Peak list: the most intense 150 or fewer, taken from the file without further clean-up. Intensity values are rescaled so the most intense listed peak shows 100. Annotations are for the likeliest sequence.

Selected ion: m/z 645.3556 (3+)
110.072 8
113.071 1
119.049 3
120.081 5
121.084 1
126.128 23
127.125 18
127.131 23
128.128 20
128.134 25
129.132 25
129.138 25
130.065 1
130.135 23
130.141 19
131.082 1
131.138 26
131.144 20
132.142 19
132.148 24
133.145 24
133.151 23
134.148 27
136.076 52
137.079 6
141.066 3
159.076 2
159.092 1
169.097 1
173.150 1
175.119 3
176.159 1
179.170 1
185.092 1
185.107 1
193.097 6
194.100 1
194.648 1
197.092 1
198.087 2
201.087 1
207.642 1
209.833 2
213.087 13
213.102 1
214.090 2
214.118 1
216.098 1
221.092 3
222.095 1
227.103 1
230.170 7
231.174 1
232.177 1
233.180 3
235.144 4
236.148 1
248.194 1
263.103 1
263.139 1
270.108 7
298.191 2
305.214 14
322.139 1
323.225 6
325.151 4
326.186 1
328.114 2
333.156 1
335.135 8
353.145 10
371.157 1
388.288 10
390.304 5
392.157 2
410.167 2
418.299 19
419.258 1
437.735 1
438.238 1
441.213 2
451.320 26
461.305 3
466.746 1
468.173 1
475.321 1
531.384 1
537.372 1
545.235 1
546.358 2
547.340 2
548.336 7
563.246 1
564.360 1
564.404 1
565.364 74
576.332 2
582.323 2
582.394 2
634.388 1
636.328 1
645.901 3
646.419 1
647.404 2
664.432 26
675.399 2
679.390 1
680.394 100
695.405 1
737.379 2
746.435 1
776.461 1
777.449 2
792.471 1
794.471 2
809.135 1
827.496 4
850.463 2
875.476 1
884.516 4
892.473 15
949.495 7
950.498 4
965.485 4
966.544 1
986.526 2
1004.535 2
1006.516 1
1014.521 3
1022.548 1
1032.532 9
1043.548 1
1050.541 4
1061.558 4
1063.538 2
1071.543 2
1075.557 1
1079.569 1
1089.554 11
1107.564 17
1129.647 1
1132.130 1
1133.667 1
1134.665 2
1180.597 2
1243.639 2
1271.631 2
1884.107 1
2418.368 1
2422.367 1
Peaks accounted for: {"120.081": "immonium F", "121.084": "immonium F isotope", "126.128": "reporter ion", "127.125": "reporter ion", "127.131": "reporter ion", "128.128": "reporter ion", "128.134": "reporter ion", "129.132": "reporter ion", "129.138": "reporter ion", "130.135": "reporter ion", "130.141": "reporter ion", "131.082": "int. GT-28", "131.138": "reporter ion", "131.144": "reporter ion", "132.142": "reporter ion", "132.148": "reporter ion", "133.145": "reporter ion", "133.151": "reporter ion", "134.148": "reporter ion", "136.076": "immonium Y", "137.079": "immonium Y isotope", "141.066": "int. GT-18", "159.076": "int. GT", "185.092": "int. DP-28", "193.097": "int. GY-28", "194.100": "int. GY-28 isotope", "198.087": "int. GTG-18", "213.087": "int. DP", "214.090": "int. DP isotope", "214.118": "int. VN", "216.098": "int. GTG", "221.092": "int. GY", "222.095": "int. GY isotope", "235.144": "int. YV-28", "236.148": "int. YV-28 isotope", "263.103": "int. FD", "263.139": "int. YV", "270.108": "int. PN[+0.9840]G", "305.214": "whole tag", "322.139": "int. TGY", "328.114": "int. DPN[+0.9840]", "371.157": "int. PN[+0.9840]GT", "390.304": "a1", "418.299": "b1", "451.320": "y1", "537.372": "a2", "548.336": "y2-17", "565.364": "b2", "646.419": "y3-18", "647.404": "y3-17", "664.432": "y3", "680.394": "b3", "777.449": "b4", "827.496": "y4", "884.516": "y5", "892.473": "b5", "949.495": "b6", "950.498": "b6 isotope", "1022.548": "a7", "1032.532": "b7-18", "1050.541": "b7", "1079.569": "a8", "1089.554": "b8-18", "1107.564": "b8"}
Call: [+304.2071]-LFDPN[+0.9840]GTGYVNK[+304.2071]
Assignment confidence: near certain
Formula: C76[13C]14H138N16[15N]4O26; Calculated mass: 1933.0442 Da; Precursor mass error: +0.4 ppm; Share of listed intensity explained: 84%; Bonds covered: 10 of 11; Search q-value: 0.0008; Precursor neutral mass: 1933.045 Da

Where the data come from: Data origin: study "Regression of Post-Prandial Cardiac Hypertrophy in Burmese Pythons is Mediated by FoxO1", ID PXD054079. This one is from Python bivittatus. Sample details: material: heart ventricle tissue; mixed: pooled feeding timepoints (TMT multiplex). Peptides were generated by digestion with trypsin. Instrument: Q Exactive HF-X. Fragment m/z values are singly charged equivalents where a charge could be assigned, and as recorded otherwise.